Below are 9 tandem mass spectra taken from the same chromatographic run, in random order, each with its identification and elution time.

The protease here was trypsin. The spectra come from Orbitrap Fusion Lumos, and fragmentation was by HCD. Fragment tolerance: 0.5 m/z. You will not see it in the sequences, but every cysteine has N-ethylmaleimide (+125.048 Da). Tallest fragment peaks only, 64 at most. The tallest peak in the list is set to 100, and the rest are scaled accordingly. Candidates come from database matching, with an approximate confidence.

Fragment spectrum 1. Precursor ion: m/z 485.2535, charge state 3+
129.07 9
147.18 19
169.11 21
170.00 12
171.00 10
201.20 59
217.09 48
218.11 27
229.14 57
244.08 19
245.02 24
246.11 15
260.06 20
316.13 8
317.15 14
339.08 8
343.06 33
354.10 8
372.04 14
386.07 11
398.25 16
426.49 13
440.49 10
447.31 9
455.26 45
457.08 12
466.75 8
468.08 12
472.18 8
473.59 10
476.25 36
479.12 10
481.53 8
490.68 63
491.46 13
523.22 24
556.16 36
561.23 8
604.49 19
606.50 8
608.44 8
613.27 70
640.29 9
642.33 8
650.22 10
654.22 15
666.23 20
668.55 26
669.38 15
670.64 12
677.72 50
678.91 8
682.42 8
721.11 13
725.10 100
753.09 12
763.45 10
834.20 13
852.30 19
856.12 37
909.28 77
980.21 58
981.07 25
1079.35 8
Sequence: VENMAGGEGHVIIK
ID confidence: high, 99%
Close rivals: n/a
Assigned peaks: 129.07 -> y1-H2O+, 147.18 -> y1+, 201.20 -> a2+, 229.14 -> b2+, 260.06 -> y2+, 343.06 -> b3+, 398.25 -> y7++, 426.49 -> y8++, 455.26 -> y9++, 457.08 -> b4-NH3+, 472.18 -> y4+, 490.68 -> y10++, 556.16 -> y11++, 613.27 -> y12++, 642.33 -> b7-NH3+, 654.22 -> b13++, 666.23 -> y6+, 677.72 -> y13++, 852.30 -> y8+, 909.28 -> y9+, 980.21 -> y10+, 981.07 -> y10+ iso1
RT: 20.0 min

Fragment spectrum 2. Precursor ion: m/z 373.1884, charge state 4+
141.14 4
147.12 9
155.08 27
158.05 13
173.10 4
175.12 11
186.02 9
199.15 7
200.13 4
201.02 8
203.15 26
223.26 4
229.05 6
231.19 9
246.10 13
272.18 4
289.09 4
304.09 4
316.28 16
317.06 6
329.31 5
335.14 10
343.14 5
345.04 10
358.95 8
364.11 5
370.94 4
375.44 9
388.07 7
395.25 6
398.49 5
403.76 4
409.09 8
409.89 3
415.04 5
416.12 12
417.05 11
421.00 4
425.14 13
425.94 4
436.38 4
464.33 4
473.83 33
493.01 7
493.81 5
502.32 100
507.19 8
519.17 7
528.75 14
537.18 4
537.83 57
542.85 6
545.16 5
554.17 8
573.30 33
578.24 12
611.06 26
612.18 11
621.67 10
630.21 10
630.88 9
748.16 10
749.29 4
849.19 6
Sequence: VMNAAGPTHGHLER
ID confidence: high, 99%
Close rivals: n/a
Assigned peaks: 158.05 -> y1-NH3+, 175.12 -> y1+, 203.15 -> a2+, 231.19 -> b2+, 304.09 -> y2+, 316.28 -> y8+++, 335.14 -> y9+++, 345.04 -> b3+, 416.12 -> b4+, 425.14 -> y7++, 473.83 -> y8++, 502.32 -> y9++, 537.83 -> y10++, 554.17 -> y4+, 573.30 -> y11++, 611.06 -> y5+, 612.18 -> y5+ iso1, 630.21 -> y12++, 748.16 -> y6+, 749.29 -> y6+ iso1, 849.19 -> y7+
RT: 8.2 min

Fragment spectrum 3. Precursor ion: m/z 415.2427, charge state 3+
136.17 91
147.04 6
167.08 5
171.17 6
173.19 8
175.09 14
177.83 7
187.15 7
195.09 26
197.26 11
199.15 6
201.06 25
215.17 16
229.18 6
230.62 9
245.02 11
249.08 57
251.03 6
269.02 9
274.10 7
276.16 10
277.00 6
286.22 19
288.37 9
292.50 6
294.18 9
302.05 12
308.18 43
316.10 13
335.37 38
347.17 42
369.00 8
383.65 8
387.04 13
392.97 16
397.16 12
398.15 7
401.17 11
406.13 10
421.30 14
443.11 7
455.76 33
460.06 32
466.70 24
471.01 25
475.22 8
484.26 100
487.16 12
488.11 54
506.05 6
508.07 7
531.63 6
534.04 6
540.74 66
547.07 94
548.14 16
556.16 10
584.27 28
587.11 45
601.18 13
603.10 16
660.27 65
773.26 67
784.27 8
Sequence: YIGHLISLATR
ID confidence: high, 99%
Close rivals: n/a
Assigned peaks: 175.09 -> y1+, 230.62 -> y4++, 249.08 -> a2+, 274.10 -> y5++, 276.16 -> y2+, 292.50 -> b5++, 347.17 -> y3+, 383.65 -> b7-H2O++, 387.04 -> y7++, 392.97 -> b7++, 455.76 -> y8++, 460.06 -> y4+, 471.01 -> b4+, 484.26 -> y9++, 540.74 -> y10++, 547.07 -> y5+, 548.14 -> y5+ iso1, 584.27 -> b5+, 660.27 -> y6+, 773.26 -> y7+, 784.27 -> b7+
RT: 46.9 min

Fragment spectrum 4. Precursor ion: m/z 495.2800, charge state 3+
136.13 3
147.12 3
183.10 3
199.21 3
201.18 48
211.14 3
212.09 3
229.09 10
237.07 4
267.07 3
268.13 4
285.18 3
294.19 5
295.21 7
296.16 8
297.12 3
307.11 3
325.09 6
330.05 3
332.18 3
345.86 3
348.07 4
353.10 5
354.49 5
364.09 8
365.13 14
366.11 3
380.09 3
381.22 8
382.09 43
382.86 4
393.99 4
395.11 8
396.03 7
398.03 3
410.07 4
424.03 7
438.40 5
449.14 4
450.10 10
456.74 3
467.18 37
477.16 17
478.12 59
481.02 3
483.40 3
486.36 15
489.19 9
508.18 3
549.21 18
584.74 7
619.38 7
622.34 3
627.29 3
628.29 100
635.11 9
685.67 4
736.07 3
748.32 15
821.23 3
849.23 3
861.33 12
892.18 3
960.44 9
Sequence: DLSAHVILNNLFK
ID confidence: high, 99%
Close rivals: n/a
Assigned peaks: 147.12 -> y1+, 201.18 -> a2+, 229.09 -> b2+, 294.19 -> y2+, 489.19 -> prec-H2O+++, 549.21 -> y9++, 584.74 -> y10++, 628.29 -> y11++, 635.11 -> y5+, 748.32 -> y6+, 849.23 -> b8+, 861.33 -> y7+, 960.44 -> y8+
RT: 98.4 min

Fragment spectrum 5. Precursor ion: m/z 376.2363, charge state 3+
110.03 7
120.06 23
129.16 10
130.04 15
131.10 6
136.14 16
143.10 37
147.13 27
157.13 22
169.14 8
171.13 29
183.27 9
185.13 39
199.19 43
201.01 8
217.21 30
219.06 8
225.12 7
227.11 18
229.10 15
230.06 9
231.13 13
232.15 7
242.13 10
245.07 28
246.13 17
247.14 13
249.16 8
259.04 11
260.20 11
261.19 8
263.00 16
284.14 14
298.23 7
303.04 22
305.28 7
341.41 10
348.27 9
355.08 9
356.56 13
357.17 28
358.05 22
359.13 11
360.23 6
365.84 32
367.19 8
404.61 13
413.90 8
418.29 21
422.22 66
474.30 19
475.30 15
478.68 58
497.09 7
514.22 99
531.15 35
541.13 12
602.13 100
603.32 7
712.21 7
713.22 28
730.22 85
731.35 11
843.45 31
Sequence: VAIIQAIDRK
ID confidence: high, 99%
Close rivals: n/a
Assigned peaks: 130.04 -> y1-NH3+, 143.10 -> a2+, 147.13 -> y1+, 171.13 -> b2+, 199.19 -> b4++, 263.00 -> b5++, 284.14 -> b3+, 303.04 -> y2+, 355.08 -> b7++, 365.84 -> y6++, 418.29 -> y3+, 422.22 -> y7++, 478.68 -> y8++, 514.22 -> y9++, 531.15 -> y4+, 602.13 -> y5+, 603.32 -> y5+ iso1, 712.21 -> y6-H2O+, 730.22 -> y6+, 731.35 -> y6+ iso1, 843.45 -> y7+
RT: 28.4 min

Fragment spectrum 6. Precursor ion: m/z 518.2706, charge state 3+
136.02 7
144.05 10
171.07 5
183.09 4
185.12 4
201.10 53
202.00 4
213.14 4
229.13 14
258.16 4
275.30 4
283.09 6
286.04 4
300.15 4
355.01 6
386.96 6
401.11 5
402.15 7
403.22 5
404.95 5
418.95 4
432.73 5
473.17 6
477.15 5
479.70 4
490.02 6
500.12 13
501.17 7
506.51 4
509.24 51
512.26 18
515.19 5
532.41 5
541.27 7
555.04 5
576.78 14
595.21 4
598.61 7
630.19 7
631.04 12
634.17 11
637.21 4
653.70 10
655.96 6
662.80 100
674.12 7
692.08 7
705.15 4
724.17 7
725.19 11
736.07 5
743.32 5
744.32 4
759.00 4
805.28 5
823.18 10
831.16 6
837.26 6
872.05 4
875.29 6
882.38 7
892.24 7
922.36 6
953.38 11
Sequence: DLGDAQAEVVHSLAK
ID confidence: high, 99%
Close rivals: n/a
Assigned peaks: 201.10 -> a2+, 229.13 -> b2+, 286.04 -> b3+, 477.15 -> y9++, 500.12 -> b10++, 512.26 -> prec-H2O+++, 541.27 -> y10++, 576.78 -> y11++, 634.17 -> y12++, 653.70 -> y13-H2O++, 662.80 -> y13++, 882.38 -> y8+, 953.38 -> y9+
RT: 55.0 min

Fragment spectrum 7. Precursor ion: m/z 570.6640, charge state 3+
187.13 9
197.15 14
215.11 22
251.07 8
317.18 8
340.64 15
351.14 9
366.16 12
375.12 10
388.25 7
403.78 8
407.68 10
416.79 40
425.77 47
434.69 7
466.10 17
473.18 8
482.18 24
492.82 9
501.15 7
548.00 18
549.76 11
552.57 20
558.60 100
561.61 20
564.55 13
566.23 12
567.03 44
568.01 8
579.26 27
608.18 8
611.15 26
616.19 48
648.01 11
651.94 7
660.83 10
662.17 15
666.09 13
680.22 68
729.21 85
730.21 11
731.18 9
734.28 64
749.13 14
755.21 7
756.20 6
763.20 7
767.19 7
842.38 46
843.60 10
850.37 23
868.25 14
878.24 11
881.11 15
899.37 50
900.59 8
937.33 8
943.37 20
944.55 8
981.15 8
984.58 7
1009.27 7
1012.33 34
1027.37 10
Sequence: HIASGLSTTLLDIAGLK
ID confidence: high, 99%
Close rivals: n/a
Assigned peaks: 317.18 -> y3+, 375.12 -> b8-H2O++, 388.25 -> y4+, 425.77 -> b9-H2O++, 434.69 -> b9++, 466.10 -> b5+, 482.18 -> b10-H2O++, 501.15 -> y5+, 548.00 -> b11++, 564.55 -> prec-H2O+++, 566.23 -> y11++, 579.26 -> b6+, 616.19 -> y6+, 662.17 -> b13++, 666.09 -> b7+, 729.21 -> y7+, 767.19 -> b8+, 842.38 -> y8+, 868.25 -> b9+, 943.37 -> y9+, 944.55 -> y9+ iso1
RT: 106.0 min

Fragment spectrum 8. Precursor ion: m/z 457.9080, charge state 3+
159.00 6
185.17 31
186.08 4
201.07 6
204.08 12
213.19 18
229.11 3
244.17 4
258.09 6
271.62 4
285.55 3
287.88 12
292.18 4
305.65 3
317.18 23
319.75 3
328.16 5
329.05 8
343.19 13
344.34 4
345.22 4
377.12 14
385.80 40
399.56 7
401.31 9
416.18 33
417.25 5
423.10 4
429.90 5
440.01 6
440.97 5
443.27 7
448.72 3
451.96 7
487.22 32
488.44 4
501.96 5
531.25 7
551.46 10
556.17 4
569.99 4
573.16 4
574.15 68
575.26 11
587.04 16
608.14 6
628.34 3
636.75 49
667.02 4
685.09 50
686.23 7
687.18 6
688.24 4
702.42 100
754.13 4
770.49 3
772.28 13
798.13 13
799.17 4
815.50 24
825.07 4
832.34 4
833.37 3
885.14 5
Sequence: GPHMFDISAVLGK
ID confidence: high, 99%
Close rivals: n/a
Assigned peaks: 204.08 -> y2+, 287.88 -> y6++, 292.18 -> b3+, 317.18 -> y3+, 343.19 -> b6++, 399.56 -> b7++, 416.18 -> y4+, 417.25 -> y4+ iso1, 423.10 -> b4+, 443.27 -> b8++, 487.22 -> y5+, 574.15 -> y6+, 575.26 -> y6+ iso1, 685.09 -> b6+, 686.23 -> b6+ iso1, 798.13 -> b7+, 799.17 -> b7+ iso1
RT: 81.8 min

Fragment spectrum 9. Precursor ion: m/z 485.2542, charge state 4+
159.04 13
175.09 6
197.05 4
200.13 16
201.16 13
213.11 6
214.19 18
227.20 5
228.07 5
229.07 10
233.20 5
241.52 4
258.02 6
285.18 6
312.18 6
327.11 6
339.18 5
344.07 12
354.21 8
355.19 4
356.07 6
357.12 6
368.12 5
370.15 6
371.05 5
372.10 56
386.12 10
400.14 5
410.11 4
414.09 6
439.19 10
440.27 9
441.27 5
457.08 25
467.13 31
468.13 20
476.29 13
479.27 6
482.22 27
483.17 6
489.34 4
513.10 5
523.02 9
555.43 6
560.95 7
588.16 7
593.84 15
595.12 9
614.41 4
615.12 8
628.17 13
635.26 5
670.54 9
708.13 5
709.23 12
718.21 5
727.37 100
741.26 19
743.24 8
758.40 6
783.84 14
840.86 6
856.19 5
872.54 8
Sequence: SAVNIPQHAFDYLGIHR
ID confidence: high, 99%
Close rivals: n/a
Assigned peaks: 159.04 -> b2+, 175.09 -> y1+, 258.02 -> b3+, 312.18 -> y2+, 344.07 -> a4+, 354.21 -> b4-H2O+, 372.10 -> b4+, 467.13 -> b5-H2O+, 482.22 -> y4+, 483.17 -> y4+ iso1, 523.02 -> y13+++, 595.12 -> y5+, 727.37 -> y12++, 741.26 -> y6-NH3+, 758.40 -> y6+, 783.84 -> y13++, 840.86 -> y14++
RT: 73.5 min